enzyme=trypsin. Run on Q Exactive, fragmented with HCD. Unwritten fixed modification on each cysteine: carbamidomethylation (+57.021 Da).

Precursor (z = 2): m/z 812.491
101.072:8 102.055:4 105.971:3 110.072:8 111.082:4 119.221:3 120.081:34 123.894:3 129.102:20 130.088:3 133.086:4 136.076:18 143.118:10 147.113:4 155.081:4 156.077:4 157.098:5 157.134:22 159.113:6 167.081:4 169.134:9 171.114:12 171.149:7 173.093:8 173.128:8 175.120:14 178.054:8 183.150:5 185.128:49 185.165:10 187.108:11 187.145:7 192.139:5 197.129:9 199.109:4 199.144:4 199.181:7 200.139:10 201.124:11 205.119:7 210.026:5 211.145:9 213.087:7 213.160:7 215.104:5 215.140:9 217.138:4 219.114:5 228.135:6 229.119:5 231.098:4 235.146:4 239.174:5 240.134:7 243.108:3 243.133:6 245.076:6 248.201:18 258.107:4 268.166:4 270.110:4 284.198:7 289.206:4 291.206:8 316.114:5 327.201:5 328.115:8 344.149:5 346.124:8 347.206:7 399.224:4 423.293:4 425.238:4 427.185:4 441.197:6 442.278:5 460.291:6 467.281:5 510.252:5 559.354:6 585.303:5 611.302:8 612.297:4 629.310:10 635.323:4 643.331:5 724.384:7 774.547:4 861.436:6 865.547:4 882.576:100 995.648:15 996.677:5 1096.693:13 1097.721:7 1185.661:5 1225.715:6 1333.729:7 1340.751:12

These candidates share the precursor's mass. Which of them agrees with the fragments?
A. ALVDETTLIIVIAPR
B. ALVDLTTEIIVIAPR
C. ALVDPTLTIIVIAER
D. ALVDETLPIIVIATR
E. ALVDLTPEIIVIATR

Option D. Matched fragment ions of the b and y series: 7 for A, 4 for B, 4 for C, 11 for D and 7 for E.

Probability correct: 99%
Peak labels: y8 882.576, b2 185.128, a2 157.134, y9 995.648, y1 175.120, y10 1096.693, b6 629.310, internal DET-H2O 328.115, internal DET 346.124, b6-H2O 611.302, y3 347.206, b7-H2O 724.384, b3 284.198, y5 559.354, y4 460.291, y4-H2O 442.278, b5-H2O 510.252, b4 399.224, y8-NH3 865.547, internal PIIV 423.293, imm E 102.055